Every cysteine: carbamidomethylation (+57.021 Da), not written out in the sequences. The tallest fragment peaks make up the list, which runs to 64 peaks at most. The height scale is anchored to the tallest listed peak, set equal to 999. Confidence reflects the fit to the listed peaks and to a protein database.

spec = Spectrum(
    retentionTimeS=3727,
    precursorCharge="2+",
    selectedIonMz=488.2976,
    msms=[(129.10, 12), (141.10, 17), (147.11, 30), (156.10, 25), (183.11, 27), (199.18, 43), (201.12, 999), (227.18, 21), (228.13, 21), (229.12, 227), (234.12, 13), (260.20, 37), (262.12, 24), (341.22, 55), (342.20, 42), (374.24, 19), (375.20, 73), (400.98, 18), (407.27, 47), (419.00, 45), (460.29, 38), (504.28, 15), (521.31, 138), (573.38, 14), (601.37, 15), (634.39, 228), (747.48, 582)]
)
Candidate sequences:
#1 DILINFLK (very high, 99%)
Modified residues: none
Calculated mass: 974.5801 Da
Precursor mass error: +0.6 ppm
Explained intensity: 93%
Bond coverage: 6 of 7
From protein: N-acetylneuraminate lyase (NPL, Q9BXD5)
Residues: 122-129
Residues whose order the peaks leave open: D1-I2
Annotated peaks: y1-H2O = 129.10; y1 = 147.11; internal IL-CO = 199.18; a2 = 201.12; internal IL = 227.18; internal IN = 228.13; b2 = 229.12; internal NF-CO = 234.12; y2 = 260.20; internal NF = 262.12; internal LIN = 341.22; b3 = 342.20; y6++ = 374.24; internal INF = 375.20; y3 = 407.27; y4-NH3 = 504.28; y4 = 521.31; y5 = 634.39; y6 = 747.48

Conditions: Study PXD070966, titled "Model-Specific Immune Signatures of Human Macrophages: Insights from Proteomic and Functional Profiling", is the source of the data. Species sampled: Homo sapiens. Experimental condition: material: PBMC-derived macrophages; treatment: untreated; time: 48 h; medium: RPMI-1640 with 5% human serum and M-CSF. The peptides result from digestion with trypsin. Run on Orbitrap Exploris 480, fragmented with HCD.